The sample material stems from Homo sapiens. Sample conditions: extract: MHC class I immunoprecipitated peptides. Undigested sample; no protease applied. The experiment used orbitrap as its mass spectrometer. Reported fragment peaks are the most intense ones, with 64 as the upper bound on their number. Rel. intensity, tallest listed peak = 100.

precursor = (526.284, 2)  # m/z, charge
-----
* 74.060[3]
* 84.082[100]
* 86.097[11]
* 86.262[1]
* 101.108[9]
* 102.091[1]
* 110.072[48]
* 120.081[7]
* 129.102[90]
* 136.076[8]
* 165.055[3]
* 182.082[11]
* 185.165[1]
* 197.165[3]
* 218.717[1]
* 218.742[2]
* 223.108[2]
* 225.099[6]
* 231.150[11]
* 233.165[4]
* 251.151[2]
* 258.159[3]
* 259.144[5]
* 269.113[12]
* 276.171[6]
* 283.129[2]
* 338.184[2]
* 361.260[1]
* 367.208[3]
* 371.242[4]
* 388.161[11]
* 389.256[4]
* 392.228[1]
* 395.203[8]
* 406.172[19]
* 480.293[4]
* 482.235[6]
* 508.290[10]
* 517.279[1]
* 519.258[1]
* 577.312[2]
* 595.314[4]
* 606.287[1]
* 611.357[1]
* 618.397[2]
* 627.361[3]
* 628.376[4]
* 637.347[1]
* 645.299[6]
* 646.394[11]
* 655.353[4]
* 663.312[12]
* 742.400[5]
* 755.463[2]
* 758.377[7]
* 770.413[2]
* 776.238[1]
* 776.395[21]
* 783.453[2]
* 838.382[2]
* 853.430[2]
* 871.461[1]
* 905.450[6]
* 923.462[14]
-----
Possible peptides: {"KFIGSLHSY": "confident"}
Mods: none; Molecular formula: C50H74N12O13; Theoretical neutral mass: 1050.5498 Da; Explained intensity: 66%; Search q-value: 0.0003; Protein's organism: Homo sapiens
Ions assigned: y1 (182.082) | y2 (269.113) | y3 (406.172) | y4 (519.258) | y5 (606.287) | y6 (663.312) | y7 (776.395) | y8 (923.462) | b2 (276.171) | b3 (389.256) | b6 (646.394) | b7 (783.453) | b7^2+ (392.228) | y3-H2O (388.161) | y6-H2O (645.299) | y8-H2O (905.450) | b2-H2O (258.159) | b2-NH3 (259.144) | b3-H2O (371.242) | a1 (101.108) | a3 (361.260) | a6 (618.397) | a7 (755.463) | precursor-H2O^2+ (517.279) | internal HS (225.099) | internal LH (251.151) | internal SLH (338.184) | internal GSLH (395.203) | K-NH3 immonium (84.082) | L/I immonium (86.097) | H immonium (110.072) | F immonium (120.081) | Y immonium (136.076)